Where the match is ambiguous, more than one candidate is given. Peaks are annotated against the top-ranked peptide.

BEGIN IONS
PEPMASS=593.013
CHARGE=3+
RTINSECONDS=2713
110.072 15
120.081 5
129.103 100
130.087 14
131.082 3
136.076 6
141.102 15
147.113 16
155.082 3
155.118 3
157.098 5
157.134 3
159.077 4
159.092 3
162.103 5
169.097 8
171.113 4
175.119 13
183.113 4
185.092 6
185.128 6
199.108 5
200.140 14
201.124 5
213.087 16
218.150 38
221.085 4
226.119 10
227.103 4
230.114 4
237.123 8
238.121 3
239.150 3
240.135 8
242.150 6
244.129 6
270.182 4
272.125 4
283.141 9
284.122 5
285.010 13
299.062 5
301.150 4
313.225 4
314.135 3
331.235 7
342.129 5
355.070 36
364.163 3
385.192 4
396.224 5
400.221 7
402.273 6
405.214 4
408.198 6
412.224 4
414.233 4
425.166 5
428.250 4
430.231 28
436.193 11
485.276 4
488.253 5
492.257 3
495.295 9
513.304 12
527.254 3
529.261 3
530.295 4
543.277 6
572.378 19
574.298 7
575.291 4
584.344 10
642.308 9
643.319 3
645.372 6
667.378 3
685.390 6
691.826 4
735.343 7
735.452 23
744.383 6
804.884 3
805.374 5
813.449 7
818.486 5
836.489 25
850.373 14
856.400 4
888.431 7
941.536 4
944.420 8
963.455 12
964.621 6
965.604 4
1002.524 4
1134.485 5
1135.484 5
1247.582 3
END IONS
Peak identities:
  147.113 y1
  218.150 y2
  331.235 y3
  402.273 y4
  572.378 y6
  836.489 y8
  157.098 b2
  272.125 b3
  400.221 b4
  513.304 b5
  584.344 b6
  685.390 b7
  813.449 b8
  941.536 b9
  130.087 y1-NH3
  200.140 y2-H2O
  201.124 y2-NH3
  313.225 y3-H2O
  818.486 y8-H2O
  495.295 b5-H2O
  667.378 b7-H2O
  129.103 a2
  244.129 a3
  242.150 int(GLA)
  301.150 int(GDK)
  405.214 int(YGLA)
  414.233 int(GDKI)
  428.250 int(DKIA)
  136.076 imm. Y
Rank 1: VGDKIATQKTYGLALAK (prob. 99%)
Calculated mass: 1776.0145 Da
Matched intensity: 42%
From protein: Transketolase-like protein 2 (TKTL2, Q9H0I9)
Protein's organism: Homo sapiens
Measured neutral mass: 1776.017 Da
Stretches of unproven order: V1-G2, T10-Y11, G12-L13

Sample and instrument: Derived from Homo sapiens. Proteolytic enzyme: trypsin. Fragmentation was carried out by HCD.